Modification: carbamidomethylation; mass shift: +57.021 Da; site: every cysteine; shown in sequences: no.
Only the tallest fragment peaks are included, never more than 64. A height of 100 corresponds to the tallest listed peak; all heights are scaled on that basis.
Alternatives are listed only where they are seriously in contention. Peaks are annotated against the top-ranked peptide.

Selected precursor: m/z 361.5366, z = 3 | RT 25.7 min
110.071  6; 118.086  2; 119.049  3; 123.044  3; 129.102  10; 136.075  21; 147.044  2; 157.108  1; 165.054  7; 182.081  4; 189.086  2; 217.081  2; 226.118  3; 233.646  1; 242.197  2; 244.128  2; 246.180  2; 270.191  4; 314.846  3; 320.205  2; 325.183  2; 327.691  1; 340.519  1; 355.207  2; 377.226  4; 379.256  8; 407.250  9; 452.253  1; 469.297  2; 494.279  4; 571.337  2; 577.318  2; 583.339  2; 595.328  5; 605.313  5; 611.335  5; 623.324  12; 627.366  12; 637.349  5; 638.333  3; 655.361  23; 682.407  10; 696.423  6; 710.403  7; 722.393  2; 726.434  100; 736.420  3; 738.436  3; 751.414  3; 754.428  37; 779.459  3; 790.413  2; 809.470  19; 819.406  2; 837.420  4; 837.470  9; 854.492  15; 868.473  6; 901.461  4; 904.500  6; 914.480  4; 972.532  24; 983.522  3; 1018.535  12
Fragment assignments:
ion	m/z
imm(H)	110.071
y1	118.086
a2	242.197
y2	246.180
b2	270.191
a3	379.256
b3	407.250
b4	494.279
a5	595.328
b5-H2O	605.313
b5	623.324
b6	722.393
b7-H2O	819.406
b7	837.420
Possible sequences: {"RLHSEVDKV": 0.90}
PTMs: none
Monoisotopic mass: 1081.5880 Da
Precursor error: -0.0 ppm
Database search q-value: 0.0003
Source protein: Phosphatidylinositol 3,4,5-trisphosphate 5-phosphatase 2 (INPPL1, O15357)
Location: 217-225

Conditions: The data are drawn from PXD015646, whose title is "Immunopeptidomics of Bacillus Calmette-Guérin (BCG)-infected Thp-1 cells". Experimental condition: organism: Homo sapiens infected with Mycobacterium bovis BCG; strain: THP-1; material: macrophage-like cells (PMA-differentiated); treatment: infection with BCG-GFP; extract: HLA class I-bound peptides (W6/32 immunoprecipitation); fraction: pooled odd HPLC fractions. The peptides under study were measured in the absence of a protease digestion step. Tandem mass spectra were obtained on Orbitrap Fusion Lumos.